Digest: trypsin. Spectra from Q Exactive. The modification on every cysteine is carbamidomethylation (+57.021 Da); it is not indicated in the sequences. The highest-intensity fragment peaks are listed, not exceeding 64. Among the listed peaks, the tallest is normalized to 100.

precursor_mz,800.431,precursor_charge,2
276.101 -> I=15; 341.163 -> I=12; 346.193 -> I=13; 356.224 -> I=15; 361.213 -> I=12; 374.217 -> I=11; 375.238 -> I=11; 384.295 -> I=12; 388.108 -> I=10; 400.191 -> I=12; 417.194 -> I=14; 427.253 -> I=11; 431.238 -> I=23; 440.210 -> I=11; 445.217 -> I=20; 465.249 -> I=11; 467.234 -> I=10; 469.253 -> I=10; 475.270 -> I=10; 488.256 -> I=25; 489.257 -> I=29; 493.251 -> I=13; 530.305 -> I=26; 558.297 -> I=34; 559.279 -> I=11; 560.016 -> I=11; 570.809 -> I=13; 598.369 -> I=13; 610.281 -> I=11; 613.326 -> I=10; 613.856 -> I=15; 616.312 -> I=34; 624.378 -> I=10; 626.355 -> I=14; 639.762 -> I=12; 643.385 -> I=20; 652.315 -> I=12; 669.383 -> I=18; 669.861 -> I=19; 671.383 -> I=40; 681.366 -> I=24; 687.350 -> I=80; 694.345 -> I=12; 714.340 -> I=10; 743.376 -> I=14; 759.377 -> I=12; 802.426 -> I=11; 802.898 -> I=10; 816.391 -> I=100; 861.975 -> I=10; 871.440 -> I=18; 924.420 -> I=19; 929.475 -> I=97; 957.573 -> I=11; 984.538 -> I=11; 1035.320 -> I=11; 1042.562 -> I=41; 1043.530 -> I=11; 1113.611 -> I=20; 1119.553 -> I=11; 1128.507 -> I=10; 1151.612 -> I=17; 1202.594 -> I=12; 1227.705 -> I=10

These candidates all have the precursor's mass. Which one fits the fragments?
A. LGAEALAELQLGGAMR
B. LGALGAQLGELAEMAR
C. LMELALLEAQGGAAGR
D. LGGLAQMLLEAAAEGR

The answer is LMELALLEAQGGAAGR, option C.

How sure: very high
Ion assignments: 374.217 y4, 400.191 y9-NH3(2+), 427.253 int. ELAL, 431.238 y5, 465.249 y10(2+), 469.253 b4-H2O, 488.256 y6, 530.305 a5, 558.297 b5, 613.856 y13(2+), 616.312 y7, 643.385 a6, 669.861 y14-NH3(2+), 671.383 b6, 687.350 y8, 816.391 y9, 929.475 y10, 984.538 b9, 1042.562 y11, 1113.611 y12, 1151.612 b11-H2O